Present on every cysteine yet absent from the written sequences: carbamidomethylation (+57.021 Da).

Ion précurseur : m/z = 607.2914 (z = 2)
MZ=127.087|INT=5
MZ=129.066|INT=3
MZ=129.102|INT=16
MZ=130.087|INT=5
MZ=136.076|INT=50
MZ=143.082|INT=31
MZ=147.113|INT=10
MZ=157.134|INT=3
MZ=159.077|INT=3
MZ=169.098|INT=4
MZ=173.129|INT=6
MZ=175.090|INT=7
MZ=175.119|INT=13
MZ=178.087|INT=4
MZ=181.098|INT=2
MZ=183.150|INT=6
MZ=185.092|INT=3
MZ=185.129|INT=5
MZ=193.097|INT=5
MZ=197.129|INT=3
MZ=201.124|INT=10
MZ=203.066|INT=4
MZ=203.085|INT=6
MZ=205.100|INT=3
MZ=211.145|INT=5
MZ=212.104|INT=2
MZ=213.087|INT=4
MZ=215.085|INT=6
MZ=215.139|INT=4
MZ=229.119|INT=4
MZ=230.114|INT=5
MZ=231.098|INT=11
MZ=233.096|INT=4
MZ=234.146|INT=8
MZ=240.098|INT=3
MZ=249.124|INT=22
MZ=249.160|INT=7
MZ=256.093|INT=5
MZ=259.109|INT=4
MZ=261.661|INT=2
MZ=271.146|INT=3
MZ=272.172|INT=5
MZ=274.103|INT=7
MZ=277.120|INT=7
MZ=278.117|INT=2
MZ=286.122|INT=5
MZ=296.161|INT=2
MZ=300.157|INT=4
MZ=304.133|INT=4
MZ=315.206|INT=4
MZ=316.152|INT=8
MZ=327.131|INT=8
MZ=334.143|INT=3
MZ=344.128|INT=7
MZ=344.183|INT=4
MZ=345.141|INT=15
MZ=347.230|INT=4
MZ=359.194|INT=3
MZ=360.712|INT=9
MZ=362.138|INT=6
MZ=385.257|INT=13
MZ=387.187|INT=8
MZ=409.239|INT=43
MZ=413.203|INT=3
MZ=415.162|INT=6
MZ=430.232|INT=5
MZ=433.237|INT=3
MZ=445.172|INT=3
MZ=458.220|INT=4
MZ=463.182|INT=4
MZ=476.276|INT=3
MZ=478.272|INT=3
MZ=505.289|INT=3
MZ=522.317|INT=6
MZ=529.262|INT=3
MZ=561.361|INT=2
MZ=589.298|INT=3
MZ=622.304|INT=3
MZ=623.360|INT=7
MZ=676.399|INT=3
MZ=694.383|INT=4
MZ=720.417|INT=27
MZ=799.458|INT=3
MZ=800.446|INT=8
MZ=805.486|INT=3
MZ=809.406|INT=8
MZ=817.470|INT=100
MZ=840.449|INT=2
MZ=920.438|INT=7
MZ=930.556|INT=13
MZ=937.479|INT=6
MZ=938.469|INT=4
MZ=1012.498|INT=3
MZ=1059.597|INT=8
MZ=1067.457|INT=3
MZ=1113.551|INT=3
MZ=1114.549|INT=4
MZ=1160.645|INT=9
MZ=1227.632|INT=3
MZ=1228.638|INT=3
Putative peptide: [+42.0106]-AYQDAFEISK (moderate)
Measured neutral mass: 1212.568 Da
Fragment annotation: 129.10 y1-H2O, 130.09 y1-NH3, 136.08 immonium Y, 147.11 y1, 234.15 y2, 249.12 a2, 259.11 b2-H2O, 277.12 b2, 347.23 y3, 476.28 y4, 694.38 y6, 809.41 y7, 920.44 y8-NH3, 937.48 y8, 1067.46 b9

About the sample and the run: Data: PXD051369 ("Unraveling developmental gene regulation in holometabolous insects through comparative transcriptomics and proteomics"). Material from Bombyx mori was analysed. Sample conditions: material: whole animal; time: pupa, day 3 post-pupation; stage: pupa. The peptides result from digestion with trypsin. Instrument and fragmentation method: Orbitrap Exploris 480, HCD.